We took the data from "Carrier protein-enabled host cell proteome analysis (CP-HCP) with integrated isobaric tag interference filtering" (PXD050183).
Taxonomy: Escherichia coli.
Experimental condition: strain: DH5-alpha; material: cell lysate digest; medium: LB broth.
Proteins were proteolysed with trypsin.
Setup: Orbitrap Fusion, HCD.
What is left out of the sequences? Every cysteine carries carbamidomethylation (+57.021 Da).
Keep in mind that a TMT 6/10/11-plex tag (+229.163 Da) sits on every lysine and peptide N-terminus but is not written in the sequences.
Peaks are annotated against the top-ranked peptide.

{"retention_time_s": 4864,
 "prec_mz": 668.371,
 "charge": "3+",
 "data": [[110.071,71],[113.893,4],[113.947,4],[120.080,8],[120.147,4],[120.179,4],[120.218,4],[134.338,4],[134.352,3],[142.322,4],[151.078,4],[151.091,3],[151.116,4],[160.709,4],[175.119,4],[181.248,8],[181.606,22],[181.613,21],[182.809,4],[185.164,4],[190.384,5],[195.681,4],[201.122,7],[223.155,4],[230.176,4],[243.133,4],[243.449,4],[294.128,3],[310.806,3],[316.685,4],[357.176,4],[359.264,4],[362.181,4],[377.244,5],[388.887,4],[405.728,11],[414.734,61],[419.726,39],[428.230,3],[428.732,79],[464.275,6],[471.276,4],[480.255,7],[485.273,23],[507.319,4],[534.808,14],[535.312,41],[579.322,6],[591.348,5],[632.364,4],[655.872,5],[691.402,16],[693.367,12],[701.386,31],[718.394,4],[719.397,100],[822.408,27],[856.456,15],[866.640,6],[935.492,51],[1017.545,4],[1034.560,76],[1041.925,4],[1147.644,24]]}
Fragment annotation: y1+ +R (175.12), y4+ +TFG (480.26), y5+ +V (579.32), y6+ +N (693.37), y7+ +E (822.41), y8+ +L (935.49), y9+ +V (1034.56), y10+ +I (1147.64), b1+ +F (377.24), b2+ +S (464.28), b3+ +A (535.31), b4+ +P (632.36), b5+ +S (719.40), b6+ +H (856.46), b6++ (428.73), b7++ +I (485.27), b8++ +V (534.81), b9++ +L (591.35), b10++ +E (655.87), y3-NH3+ (362.18), y9-NH3+ (1017.55), b5-H2O+ (701.39), b6-H2O++ (419.73), a3+ (507.32), a5+ (691.40), internal VT (201.12), internal LE (243.13), internal LEN (357.18), imm. H (110.07), imm. F (120.08)
Candidate: FSAPSHIVLENVTFGR, very high
Monoisotopic mass: 2002.0839 Da
Intensity explained: 75%
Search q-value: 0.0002
Order not shown by the fragments: T13-G15